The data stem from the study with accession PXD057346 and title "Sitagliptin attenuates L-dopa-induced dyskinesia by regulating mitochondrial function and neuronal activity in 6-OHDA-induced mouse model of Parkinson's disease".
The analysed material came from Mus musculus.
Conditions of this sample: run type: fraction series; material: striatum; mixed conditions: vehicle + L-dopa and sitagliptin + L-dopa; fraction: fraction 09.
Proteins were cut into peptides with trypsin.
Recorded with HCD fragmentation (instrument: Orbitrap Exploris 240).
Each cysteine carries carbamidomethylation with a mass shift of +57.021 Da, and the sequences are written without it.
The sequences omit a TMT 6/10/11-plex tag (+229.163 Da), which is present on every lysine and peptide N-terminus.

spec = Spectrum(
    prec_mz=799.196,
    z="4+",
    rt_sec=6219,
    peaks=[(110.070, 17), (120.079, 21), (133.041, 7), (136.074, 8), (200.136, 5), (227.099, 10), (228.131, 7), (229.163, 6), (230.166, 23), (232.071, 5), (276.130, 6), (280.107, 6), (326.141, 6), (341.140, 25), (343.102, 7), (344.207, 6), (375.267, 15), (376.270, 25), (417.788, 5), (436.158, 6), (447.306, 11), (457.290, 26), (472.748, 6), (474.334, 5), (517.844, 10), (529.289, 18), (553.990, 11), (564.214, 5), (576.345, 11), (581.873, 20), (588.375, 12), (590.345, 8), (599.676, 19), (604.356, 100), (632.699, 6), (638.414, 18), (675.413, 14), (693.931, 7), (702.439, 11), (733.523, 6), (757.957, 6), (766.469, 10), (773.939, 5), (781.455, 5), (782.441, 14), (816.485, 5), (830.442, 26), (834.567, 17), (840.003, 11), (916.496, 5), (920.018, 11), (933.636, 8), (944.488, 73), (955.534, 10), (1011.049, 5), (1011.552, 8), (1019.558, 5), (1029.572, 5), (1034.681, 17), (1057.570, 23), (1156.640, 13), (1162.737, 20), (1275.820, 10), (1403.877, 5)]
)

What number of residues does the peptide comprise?
21 residues long.

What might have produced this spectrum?
NLFPENLVQACFQQIQTVTKK
Confidence: confident, 99%
Also possible: n/a

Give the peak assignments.
120.08 immonium F | 133.04 immonium C(cam) | 200.14 internal NL-CO | 227.10 internal PE | 228.13 internal NL | 230.17 cleaved tag | 232.07 internal AC | 276.13 internal FQ | 341.14 internal PEN | 344.21 b1 | 376.27 y1 | 417.79 y3^2 | 436.16 internal CFQ | 457.29 b2 | 517.84 y5^2 | 564.21 internal CFQQ | 581.87 y6^2 | 604.36 b3 | 638.41 y7^2 | 693.93 y8-NH3^2 | 702.44 y8^2 | 733.52 y2 | 757.96 y9-NH3^2 | 766.47 y9^2 | 830.44 b5 | 834.57 y3 | 840.00 y10^2 | 916.50 a6 | 920.02 y11^2 | 933.64 y4 | 944.49 b6 | 955.53 y12^2 | 1011.05 y13-NH3^2 | 1011.55 y13-NH3^2 M+1 | 1019.56 y13^2 | 1029.57 a7 | 1034.68 y5 | 1057.57 b7 | 1156.64 b8 | 1162.74 y6 | 1275.82 y7 | 1403.88 y8

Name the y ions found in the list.
y1, y2, y3, y4, y5, y6, y7, y8, y9, y10, y11, y12 and y13.

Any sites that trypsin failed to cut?
The sequence shows 1: after K20.

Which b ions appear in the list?
b1, b2, b3, b5, b6, b7 and b8.